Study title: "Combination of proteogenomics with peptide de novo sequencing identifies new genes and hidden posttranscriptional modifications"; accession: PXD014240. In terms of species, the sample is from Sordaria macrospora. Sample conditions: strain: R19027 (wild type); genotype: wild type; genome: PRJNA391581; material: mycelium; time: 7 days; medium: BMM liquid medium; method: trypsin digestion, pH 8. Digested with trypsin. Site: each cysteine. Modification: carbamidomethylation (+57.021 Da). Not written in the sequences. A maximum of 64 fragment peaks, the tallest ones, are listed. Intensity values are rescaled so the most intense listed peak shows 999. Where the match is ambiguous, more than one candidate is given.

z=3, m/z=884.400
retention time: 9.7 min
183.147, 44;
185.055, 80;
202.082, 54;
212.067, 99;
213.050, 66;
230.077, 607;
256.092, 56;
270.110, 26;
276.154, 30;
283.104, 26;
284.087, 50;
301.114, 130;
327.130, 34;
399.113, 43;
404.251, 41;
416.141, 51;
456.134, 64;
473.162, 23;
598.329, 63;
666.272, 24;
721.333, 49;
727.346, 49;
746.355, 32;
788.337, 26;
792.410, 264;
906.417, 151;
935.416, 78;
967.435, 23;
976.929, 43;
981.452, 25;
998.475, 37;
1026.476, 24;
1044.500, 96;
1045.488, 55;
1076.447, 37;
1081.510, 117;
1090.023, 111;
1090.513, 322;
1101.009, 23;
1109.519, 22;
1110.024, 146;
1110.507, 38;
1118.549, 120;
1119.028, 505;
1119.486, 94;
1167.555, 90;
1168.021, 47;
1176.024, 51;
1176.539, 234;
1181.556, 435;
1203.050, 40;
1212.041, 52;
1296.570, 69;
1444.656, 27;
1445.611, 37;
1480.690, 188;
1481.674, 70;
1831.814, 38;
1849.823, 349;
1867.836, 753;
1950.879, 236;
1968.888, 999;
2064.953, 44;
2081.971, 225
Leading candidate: DNAN[Deamidated]GPLTGNTDALDHHDGHGHKEK (0.98)
Elemental formula: C108H163N37O42; Backbone bonds with an ion: 15 of 24; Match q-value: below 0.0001; Order not fixed by the main ion series: D1-N2, G9-D12, A13-L14, H17-D18, G19-H20, G21-H22, E24-K25
Labelled peaks: a2 (202.082); b2-H2O (212.067); b2-NH3 (213.050); b2 (230.077); N[Deamidated]GP internal (270.110); y2 (276.154); b3-H2O (283.104); b3-NH3 (284.087); b3 (301.114); b4-NH3 (399.113); y3 (404.251); b4 (416.141); b5-NH3 (456.134); b5 (473.162); y5 (598.329); b7-NH3 (666.272); y7 (792.410); y9-H2O (1026.476); y9 (1044.500); y20-NH3 2+ (1081.510); y20 2+ (1090.023); y21-H2O 2+ (1109.519); y21-NH3 2+ (1110.024); y10 (1181.556); y23-NH3 2+ (1203.050); y11 (1296.570); y13 (1480.690); y17-H2O (1849.823); y17 (1867.836); y18-H2O (1950.879); y18 (1968.888); y19-NH3 (2064.953); y19 (2081.971)